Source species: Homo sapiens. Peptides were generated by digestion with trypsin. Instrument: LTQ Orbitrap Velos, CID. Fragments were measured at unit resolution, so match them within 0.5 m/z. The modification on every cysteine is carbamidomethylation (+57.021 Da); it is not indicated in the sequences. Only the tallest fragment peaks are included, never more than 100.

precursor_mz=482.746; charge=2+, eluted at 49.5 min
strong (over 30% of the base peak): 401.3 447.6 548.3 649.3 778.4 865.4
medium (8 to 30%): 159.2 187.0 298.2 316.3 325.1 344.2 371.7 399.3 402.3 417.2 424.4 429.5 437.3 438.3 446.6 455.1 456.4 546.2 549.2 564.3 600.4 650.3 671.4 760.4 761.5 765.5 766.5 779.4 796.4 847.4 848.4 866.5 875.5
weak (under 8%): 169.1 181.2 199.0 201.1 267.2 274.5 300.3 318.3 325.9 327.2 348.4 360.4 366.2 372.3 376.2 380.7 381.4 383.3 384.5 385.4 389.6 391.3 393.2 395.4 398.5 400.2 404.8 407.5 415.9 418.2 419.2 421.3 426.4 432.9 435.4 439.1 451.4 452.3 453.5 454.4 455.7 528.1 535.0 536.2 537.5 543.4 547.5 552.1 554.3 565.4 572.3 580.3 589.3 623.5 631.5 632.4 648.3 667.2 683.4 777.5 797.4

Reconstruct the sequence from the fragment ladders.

In neutral form, the 2+ precursor at m/z 482.746 has a mass of 963.477 Da.

Reading from the C-terminal end, the y series starts at water plus a proton (19.018):
y ion 181.2: +162.2 = a gap (residues unknown)
y ion 344.2: +163.0 = Y
y ion 401.3: +57.1 = G
y ion 548.3: +147.0 = F
y ion 649.3: +101.0 = T
y ion 778.4: +129.1 = E
y ion 865.4: +87.0 = S
Final y -> MH+: 99.1 = V

We read the b series from the N-terminus, starting from a proton (1.007):
b ion 187.0: +186.0 = possibly W, or A + D, or E + G, or S + V
b ion 417.2: +230.2 = possibly D + D, or E + T, or M + V
b ion 564.3: +147.1 = F
Subtract the last b ion from the whole peptide (MH+, less water): 382.2 = a gap (residues unknown)

The steps fix VSETFGY[162.2], where a mass stands for residues that they leave open.

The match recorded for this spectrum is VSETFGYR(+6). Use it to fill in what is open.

The gap of 162.2 is R(+6), calculated 162.121.
Its calculated mass is 963.476 Da, and the precursor gives 963.477.

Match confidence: secure
Annotation: 649.3 -> y5, 778.4 -> y6, 548.3 -> y4, 401.3 -> y3, 865.4 -> y7, 779.4 -> y6 13C, 650.3 -> y5 13C, 760.4 -> y6-H2O, 417.2 -> b4, 866.5 -> y7 13C, 187.0 -> b2, 325.1 -> y5++, 344.2 -> y2, 847.4 -> y7-H2O, 298.2 -> b3-H2O, 549.2 -> y4 13C, 316.3 -> y5-H2O++ or b3, 399.3 -> b4-H2O, 564.3 -> b5, 402.3 -> y3 13C, 546.2 -> b5-H2O, 159.2 -> a2, 761.5 -> y6-H2O 13C, 181.2 -> y1, 169.1 -> b2-H2O, 418.2 -> b4 13C, 565.4 -> b5 13C, 327.2 -> y2-NH3, 383.3 -> y3-H2O